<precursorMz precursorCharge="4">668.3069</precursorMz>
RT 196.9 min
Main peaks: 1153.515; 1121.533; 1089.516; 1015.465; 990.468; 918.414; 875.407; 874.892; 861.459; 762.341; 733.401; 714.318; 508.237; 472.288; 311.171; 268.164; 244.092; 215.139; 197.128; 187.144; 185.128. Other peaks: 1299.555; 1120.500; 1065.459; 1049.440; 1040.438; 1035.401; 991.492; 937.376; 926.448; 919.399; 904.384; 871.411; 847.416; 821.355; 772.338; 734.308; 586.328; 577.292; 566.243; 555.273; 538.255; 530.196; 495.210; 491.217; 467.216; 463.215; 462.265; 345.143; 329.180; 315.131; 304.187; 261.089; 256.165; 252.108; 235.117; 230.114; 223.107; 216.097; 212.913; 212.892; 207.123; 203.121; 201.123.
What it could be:
* GDAIAGWGGHPALGC(cm)PHPPEDDSSLR | 90%
Calculated mass: 2669.1929 Da
Precursor error: +2.1 ppm
Bonds covered: 8 of 25
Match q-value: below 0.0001
Species: Callithrix jacchus
Peak identities: 1015.465 = y9, 244.092 = b3, 508.237 = y9^2, 918.414 = y8, 874.892 = y16^2, 734.308 = y13^2, 462.265 = y4, 252.108 = int(GGH), 821.355 = y7, 577.292 = y5, 256.165 = int(AIA), 216.097 = a3, 467.216 = b6-H2O

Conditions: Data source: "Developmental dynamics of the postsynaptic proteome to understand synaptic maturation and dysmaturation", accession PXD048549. Species in the dataset: Callithrix jacchus and Mus musculus. Conditions of this sample: health: normal; time: adult; extract: postsynaptic density fraction. Proteins were proteolysed with trypsin. Spectra were acquired by HCD fragmentation; the instrument was Q Exactive HF-X.